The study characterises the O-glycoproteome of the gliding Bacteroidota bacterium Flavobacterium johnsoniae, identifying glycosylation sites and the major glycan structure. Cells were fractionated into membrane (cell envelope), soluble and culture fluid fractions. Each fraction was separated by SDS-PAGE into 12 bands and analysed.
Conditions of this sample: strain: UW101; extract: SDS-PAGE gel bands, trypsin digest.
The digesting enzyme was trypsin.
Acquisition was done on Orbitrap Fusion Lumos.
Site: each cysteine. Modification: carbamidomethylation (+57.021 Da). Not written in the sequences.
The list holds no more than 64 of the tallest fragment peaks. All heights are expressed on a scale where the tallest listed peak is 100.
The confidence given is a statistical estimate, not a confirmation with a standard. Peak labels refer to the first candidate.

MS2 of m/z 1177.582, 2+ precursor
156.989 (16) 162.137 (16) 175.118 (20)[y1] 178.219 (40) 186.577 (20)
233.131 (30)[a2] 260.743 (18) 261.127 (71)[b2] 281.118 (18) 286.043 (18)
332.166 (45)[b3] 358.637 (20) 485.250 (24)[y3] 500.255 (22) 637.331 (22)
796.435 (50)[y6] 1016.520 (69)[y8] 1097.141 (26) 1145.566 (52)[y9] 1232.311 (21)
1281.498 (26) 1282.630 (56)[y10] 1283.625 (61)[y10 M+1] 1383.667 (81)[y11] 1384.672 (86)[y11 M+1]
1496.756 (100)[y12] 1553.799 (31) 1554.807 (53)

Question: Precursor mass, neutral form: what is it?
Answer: 2353.149 Da, calculated as (m/z − 1.00728) × 2.

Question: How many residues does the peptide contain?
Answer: Number of residues: 19.

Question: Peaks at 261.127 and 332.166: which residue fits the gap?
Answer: The peaks are 71.039 apart, matching alanine (A) with residue mass 71.037.

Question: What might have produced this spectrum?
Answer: M[+15.9949]LAYSYILTHEGYPTIFYR
Est. probability: 0.99

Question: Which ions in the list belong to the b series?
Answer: b2 and b3.